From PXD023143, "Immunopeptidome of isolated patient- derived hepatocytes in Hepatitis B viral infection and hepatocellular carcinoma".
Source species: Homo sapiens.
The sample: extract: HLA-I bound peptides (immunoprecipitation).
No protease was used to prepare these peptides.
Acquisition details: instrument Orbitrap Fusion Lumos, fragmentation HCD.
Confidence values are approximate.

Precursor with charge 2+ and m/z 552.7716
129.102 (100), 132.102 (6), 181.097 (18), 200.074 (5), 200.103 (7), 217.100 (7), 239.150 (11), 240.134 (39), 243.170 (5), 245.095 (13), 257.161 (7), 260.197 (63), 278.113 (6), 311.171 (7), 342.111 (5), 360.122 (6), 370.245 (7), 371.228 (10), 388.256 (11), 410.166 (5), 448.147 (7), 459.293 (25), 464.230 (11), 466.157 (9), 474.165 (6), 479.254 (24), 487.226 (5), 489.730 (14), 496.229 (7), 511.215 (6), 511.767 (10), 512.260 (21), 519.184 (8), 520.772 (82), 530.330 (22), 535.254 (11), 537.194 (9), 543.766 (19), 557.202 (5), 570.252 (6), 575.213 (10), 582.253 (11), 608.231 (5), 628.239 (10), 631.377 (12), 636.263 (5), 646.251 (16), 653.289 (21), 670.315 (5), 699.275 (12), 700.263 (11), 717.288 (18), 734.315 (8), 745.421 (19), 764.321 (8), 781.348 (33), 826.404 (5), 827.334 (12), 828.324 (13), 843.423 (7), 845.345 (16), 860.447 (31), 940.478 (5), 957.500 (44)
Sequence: M(+15.99)PDNTAAQKL
Conf.: firm, 99%
Mass error: +0.5 ppm; Explained intensity: 68%; Bond coverage: 9 of 9; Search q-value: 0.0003; From protein: Myosin-14 (MYH14, Q7Z406); Location: 391-400; Protein's organism: Homo sapiens; Measured neutral mass: 1103.529 Da; Stretches of unproven order: none
Annotated peaks: 132.102 y1+; 181.097 b2-CH4SO+; 200.103 internal AQ; 217.100 a2+; 243.170 y2-NH3+; 245.095 b2+; 257.161 internal QK; 260.197 y2+; 342.111 b3-H2O+; 360.122 b3+; 370.245 y3-H2O+; 371.228 y3-NH3+; 388.256 y3+; 410.166 b4-CH4SO+; 459.293 y4+; 474.165 b4+; 479.254 y9++; 487.226 b9++; 511.215 b5-CH4SO+; 520.772 prec-CH4SO++; 530.330 y5+; 543.766 prec-H2O++; 557.202 b5-H2O+; 570.252 internal PDNTAA; 575.213 b5+; 582.253 b6-CH4SO+; 628.239 b6-H2O+; 631.377 y6+; 646.251 b6+; 653.289 b7-CH4SO+; 699.275 b7-H2O+; 700.263 b7-NH3+; 717.288 b7+; 745.421 y7+; 781.348 b8-CH4SO+; 827.334 b8-H2O+; 828.324 b8-NH3+; 843.423 y8-NH3+; 845.345 b8+; 860.447 y8+; 940.478 y9-NH3+; 957.500 y9+